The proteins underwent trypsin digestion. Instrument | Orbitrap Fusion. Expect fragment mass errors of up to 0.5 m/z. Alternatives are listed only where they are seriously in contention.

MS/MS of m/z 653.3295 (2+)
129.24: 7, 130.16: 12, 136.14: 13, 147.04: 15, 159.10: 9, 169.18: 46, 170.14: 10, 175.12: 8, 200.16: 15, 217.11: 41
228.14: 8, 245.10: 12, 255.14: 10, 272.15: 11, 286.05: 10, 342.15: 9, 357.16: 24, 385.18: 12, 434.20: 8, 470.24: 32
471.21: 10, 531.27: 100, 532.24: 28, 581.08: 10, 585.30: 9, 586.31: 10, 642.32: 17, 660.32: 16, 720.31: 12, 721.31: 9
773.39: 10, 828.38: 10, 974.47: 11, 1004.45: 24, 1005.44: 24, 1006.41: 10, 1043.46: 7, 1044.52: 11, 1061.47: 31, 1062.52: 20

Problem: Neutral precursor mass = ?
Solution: The neutral mass is 1304.644 Da, from (m/z − 1.00728) × 2.

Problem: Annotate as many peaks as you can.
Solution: {"y1 +K": 147.04, "y4 +GMV": 434.20, "y5 +P": 531.27, "y6 +E": 660.32, "y7 +L": 773.39, "y9 +SN": 974.47, "y10 +S": 1061.47, "b2 +LM": 245.10, "y1-H2O": 129.24, "y2-H2O": 228.14, "y6-H2O": 642.32, "y10-NH3": 1044.52, "a2": 217.11, "y5 iso1": 532.24, "y10 iso1": 1062.52}

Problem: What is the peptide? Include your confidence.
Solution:
1) LMSSNLEPGMVK, probability 0.99

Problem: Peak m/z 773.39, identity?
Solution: Peak at m/z 773.39, assigned y7: the last 7 residues (LEPGMVK), charge 1+.

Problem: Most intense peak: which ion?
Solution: What appears at m/z 531.27 is y5, namely the last 5 residues (PGMVK), charge 1+.

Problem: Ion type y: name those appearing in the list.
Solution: y1, y4, y5, y6, y7, y9 and y10.